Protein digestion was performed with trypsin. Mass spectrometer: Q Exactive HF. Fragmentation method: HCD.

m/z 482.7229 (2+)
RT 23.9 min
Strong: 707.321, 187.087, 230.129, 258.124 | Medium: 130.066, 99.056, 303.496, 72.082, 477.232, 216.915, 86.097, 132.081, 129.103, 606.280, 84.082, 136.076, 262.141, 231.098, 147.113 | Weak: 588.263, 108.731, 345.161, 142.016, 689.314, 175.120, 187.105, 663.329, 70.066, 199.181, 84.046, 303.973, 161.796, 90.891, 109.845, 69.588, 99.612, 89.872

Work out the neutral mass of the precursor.
By the relation M = (m/z − 1.00728) × 2, M is 963.431 Da.

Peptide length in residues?
Its length is 8 residues.

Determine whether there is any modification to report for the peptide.
Modifications to report: none.

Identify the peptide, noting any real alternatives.
#1 AWTESQDK (confident, 99%)

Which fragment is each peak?
707.321: y6+; 230.129: a2+; 258.124: b2+; 477.232: y4+; 129.103: y1-H2O+; 606.280: y5+; 84.082: immonium K-NH3; 262.141: y2+; 147.113: y1+; 588.263: y5-H2O+; 345.161: y6-H2O++; 689.314: y6-H2O+; 84.046: immonium E-H2O

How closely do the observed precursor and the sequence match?
The computed m/z is 482.7222; the error is therefore +1.5 ppm.